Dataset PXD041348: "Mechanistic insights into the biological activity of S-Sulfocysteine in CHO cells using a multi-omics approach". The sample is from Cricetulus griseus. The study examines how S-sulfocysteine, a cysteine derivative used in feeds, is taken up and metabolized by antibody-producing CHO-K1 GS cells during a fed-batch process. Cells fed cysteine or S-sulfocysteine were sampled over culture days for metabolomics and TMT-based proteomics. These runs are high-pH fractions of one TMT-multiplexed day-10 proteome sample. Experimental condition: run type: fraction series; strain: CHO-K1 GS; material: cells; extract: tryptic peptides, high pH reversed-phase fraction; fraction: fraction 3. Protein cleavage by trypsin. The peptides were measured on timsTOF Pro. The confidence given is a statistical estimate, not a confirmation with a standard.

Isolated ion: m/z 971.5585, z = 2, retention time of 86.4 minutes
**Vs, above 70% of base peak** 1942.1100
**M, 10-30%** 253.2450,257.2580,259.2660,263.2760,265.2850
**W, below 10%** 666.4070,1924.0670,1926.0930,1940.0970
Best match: (+304.21)-QLTSTQEALQSK(+304.21)
Estimated probability: 0.60
Other candidates: something else [0.40]
Precursor neutral mass: 1941.102 Da
Peak annotations: y3 = 666.4070 | precursor = 1942.1100